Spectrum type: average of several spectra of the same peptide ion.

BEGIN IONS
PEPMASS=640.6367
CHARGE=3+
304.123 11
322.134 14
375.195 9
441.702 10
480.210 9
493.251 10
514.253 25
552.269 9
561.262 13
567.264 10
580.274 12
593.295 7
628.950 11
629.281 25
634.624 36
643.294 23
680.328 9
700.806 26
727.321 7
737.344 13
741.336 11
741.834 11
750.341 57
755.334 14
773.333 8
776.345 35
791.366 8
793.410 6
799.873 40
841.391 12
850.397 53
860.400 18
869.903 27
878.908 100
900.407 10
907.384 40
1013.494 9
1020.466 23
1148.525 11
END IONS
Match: YGTVVDHQIMFDHETK
Assignment confidence: confident, 99%
Modifications: none
Elemental formula: C85H126N22O27S
Theoretical neutral mass: 1918.8883 Da
Intensity explained: 82%
Residues the ladder does not order: H13-K16
Fragment assignments:
304.123 → b3-H2O
322.134 → b3
441.702 → b8-H2O²⁺
480.210 → int VDHQ
514.253 → y4
567.264 → y14³⁺
629.281 → y5
634.624 → p-H2O³⁺
643.294 → y10²⁺
700.806 → y11²⁺
741.336 → y12-H2O²⁺
741.834 → y12-NH3²⁺
750.341 → y12²⁺
776.345 → y6
791.366 → y13-NH3²⁺
799.873 → y13²⁺
841.391 → y14-H2O²⁺
850.397 → y14²⁺
869.903 → y15-H2O²⁺
878.908 → y15²⁺
900.407 → b8
907.384 → y7
1013.494 → b9
1020.466 → y8
1148.525 → y9

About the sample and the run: The biological source of the sample is Zea mays. The fragments were produced by CID.